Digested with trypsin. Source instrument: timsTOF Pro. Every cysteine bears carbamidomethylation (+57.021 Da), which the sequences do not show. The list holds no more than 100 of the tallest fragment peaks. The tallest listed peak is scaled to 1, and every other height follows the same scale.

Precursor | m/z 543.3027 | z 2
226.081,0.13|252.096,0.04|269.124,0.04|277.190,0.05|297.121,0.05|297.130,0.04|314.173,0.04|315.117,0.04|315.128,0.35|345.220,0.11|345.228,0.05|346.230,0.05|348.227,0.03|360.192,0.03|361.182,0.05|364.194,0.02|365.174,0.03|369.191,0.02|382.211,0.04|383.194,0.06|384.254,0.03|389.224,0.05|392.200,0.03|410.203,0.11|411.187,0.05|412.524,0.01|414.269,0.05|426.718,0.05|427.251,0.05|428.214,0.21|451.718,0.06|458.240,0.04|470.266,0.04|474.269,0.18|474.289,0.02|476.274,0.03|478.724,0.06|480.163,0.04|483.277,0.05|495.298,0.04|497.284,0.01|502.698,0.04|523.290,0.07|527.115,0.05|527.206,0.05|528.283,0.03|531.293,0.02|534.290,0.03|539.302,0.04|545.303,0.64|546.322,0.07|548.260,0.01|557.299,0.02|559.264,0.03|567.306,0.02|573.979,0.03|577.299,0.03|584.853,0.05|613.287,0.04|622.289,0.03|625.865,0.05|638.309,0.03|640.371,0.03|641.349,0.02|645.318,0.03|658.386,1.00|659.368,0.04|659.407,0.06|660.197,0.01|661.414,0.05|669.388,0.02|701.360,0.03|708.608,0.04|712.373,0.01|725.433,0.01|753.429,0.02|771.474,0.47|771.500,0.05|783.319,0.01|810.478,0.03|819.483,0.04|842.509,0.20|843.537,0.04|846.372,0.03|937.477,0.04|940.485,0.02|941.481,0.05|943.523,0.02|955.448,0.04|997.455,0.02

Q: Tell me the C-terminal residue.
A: Arginine, symbol R.

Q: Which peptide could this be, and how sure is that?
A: ENAILAELGR - firm, 99%

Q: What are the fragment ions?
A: 226.081 [b2-H2O], 297.121 [b3-H2O], 314.173 [LAE internal], 315.128 [b3], 345.228 [y3], 410.203 [b4-H2O], 411.187 [b4-NH3], 428.214 [b4], 470.266 [y9-NH3^2], 474.269 [y4], 523.290 [b5-H2O], 528.283 [y5-NH3], 534.290 [precursor-H2O^2], 545.303 [y5], 640.371 [y6-H2O], 641.349 [y6-NH3], 658.386 [y6], 771.474 [y7], 842.509 [y8]

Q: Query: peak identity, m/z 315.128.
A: The ion b3 gives the peak at m/z 315.128; it corresponds to the first 3 residues (ENA), charge 1+.

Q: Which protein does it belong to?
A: M23 family peptidoglycan-specific endopeptidase LdpF (ldpF, A0A0H3CDN2), residues 84 to 93.

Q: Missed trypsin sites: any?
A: No site was missed.

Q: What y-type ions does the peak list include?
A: y3, y4, y5, y6, y7 and y8.